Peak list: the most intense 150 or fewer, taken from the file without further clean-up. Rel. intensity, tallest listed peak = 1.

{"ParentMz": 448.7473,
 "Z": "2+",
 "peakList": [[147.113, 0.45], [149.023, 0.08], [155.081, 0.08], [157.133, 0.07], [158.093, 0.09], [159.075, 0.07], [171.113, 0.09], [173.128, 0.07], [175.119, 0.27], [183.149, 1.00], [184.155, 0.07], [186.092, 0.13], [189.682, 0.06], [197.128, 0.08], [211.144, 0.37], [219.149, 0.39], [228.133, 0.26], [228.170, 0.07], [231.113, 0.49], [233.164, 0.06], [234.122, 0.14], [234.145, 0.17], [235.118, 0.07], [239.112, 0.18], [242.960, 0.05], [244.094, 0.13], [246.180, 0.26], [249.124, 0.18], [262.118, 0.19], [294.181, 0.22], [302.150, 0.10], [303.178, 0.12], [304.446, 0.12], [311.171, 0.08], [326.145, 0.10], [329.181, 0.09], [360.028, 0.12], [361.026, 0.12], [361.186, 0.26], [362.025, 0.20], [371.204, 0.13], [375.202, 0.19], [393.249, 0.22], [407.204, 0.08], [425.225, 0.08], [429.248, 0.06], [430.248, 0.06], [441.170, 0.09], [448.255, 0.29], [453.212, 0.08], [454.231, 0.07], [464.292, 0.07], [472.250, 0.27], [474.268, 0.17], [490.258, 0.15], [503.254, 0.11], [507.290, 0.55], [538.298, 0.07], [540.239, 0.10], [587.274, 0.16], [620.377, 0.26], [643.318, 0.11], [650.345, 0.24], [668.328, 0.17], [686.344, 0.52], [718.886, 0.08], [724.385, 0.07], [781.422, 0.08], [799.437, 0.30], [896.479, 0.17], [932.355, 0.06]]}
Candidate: PLVDTHSK, 99%
PTMs: none; Calculated mass: 895.4763 Da; Precursor mass error: +4.1 ppm; Bonds covered: 7 of 7; Organism: Homo sapiens; Termini: one end was not made by the enzyme; Order not shown by the fragments: none
Annotated peaks:
183.149 → a2
686.344 → y6
147.113 → y1
211.144 → b2
799.437 → y7
472.250 → y4
234.145 → y2
668.328 → y6-H2O
896.479 → parent
587.274 → y5
371.204 → y3
326.145 → THS internal
441.170 → DTHS internal
781.422 → y7-H2O
453.212 → VDTH internal
184.155 → a2 M+1

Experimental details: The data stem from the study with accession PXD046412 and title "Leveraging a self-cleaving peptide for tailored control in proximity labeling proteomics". The sample was prepared from Homo sapiens. Experimental condition: material: cells; extract: streptavidin pull-down of biotinylated proteins. The sample was digested using trypsin. Note that the instrument was Q Exactive HF. Multiply charged fragments may be listed at their singly charged m/z, since the data were charge-deconvoluted.